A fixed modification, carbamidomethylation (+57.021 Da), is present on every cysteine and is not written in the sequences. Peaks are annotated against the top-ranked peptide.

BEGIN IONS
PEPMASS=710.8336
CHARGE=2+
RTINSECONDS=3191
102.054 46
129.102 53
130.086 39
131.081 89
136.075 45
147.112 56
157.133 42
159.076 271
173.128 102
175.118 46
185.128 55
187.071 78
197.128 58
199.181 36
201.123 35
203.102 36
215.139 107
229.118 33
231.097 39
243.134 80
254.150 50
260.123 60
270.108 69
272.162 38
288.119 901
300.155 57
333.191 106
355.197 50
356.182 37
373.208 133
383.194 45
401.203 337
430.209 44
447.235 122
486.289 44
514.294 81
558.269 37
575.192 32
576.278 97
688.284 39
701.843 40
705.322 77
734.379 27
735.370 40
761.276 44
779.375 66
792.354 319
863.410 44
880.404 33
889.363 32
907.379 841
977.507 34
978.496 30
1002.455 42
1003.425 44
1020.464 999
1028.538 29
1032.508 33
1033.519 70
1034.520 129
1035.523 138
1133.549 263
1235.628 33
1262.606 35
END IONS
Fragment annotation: 147.112 -> y1 | 333.191 -> y2 | 447.235 -> y3 | 576.278 -> y4 | 705.322 -> y5 | 792.354 -> y6 | 907.379 -> y7 | 1020.464 -> y8 | 1133.549 -> y9 | 159.076 -> b2 | 288.119 -> b3 | 401.203 -> b4 | 129.102 -> y1-H2O | 130.086 -> y1-NH3 | 430.209 -> y3-NH3 | 558.269 -> y4-H2O | 889.363 -> y7-H2O | 1002.455 -> y8-H2O | 270.108 -> b3-H2O | 383.194 -> b4-H2O | 131.081 -> a2 | 260.123 -> a3 | 373.208 -> a4 | 187.071 -> internal-GE | 201.123 -> internal-ID-CO | 215.139 -> internal-EI-CO | 229.118 -> internal-ID | 243.134 -> internal-EI | 300.155 -> internal-GEI | 102.054 -> E immonium
Likeliest peptide: TGEIIDSEENWK (99%)
Molecular formula: C61H93N15O24
Theoretical neutral mass: 1419.6518 Da
Intensity explained: 76%
Backbone bonds with an ion: 10 of 11
Observed mass: 1419.653 Da
Residues the ladder does not order: T1-G2

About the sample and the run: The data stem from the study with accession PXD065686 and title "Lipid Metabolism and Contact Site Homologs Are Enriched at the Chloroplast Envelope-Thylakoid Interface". The sample was sourced from Lathyrus oleraceus. Recorded for this sample: material: chloroplast membrane fraction; extract: sucrose gradient membrane fraction, in-gel tryptic digest. The digest was prepared with trypsin. Note that the instrument was Orbitrap Eclipse.